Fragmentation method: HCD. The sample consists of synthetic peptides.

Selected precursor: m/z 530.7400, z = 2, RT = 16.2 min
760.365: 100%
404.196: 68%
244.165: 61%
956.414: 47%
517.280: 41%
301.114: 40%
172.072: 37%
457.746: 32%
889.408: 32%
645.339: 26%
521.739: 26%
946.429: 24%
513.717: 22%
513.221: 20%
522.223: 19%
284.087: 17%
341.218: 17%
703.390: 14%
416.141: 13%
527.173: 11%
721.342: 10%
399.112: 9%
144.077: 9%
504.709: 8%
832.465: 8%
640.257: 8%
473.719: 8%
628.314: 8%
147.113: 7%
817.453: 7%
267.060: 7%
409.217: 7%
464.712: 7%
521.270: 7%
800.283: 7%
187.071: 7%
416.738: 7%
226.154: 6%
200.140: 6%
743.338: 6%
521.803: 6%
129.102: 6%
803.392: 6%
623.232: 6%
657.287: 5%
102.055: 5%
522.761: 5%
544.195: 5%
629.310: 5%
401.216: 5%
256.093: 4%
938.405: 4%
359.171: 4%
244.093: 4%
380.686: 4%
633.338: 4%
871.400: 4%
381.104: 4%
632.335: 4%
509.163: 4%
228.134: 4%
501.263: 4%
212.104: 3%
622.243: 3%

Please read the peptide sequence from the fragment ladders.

Neutral mass 1059.465 Da (precursor m/z 530.7400, 2+).

Start at 19.018 (water plus a proton) and follow the y series from the C-terminus:
y1 147.113: +128.095 = K
y2 244.165: +97.052 = P
y3 404.196: +160.031 = C(+57.02)
y4 517.280: +113.084 = L/I
y5 645.339: +128.059 = Q
y6 760.365: +115.026 = D
y7 889.408: +129.043 = E
y8 946.429: +57.021 = G
How far from the last y ion to MH+? 114.04 = N

Stepping through the b ions from the N-terminus, beginning from a proton (1.007):
b2 172.072: +171.065 = a gap, perhaps G + N
b3 301.114: +129.042 = E
b4 416.141: +115.027 = D
b5 544.195: +128.054 = Q
b6 657.287: +113.092 = L/I
Final b -> MH+ less water: 385.18 = an unread stretch

Peptide matched to the spectrum: NGEDQIC[Carbamidomethyl]PK, computed mass 1059.466 Da. Telling L from I takes more than these masses.

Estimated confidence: secure, 99%
Peak annotations: 760.365 y6, 404.196 y3, 244.165 y2, 517.280 y4, 301.114 b3, 172.072 b2, 889.408 y7, 645.339 y5, 521.739 precursor-18^2, 946.429 y8, 522.223 precursor-17^2, 284.087 b3-17, 416.141 b4, 527.173 b5-17, 399.112 b4-17, 144.077 a2, 640.257 b6-17, 473.719 y8^2, 628.314 y5-17, 147.113 y1, 464.712 y8-18^2, 800.283 b7-17, 187.071 internal GE, 226.154 y2-18, 743.338 y6-17, 129.102 y1-18, 657.287 b6, 102.055 imm E, 544.195 b5, 244.093 internal DQ, 380.686 y6^2, 871.400 y7-18
Likely also present: FPNPHQPPK/2 at m/z 531.28, with 341.218 y3, 359.171 b3, 703.390 y6, 721.342 b6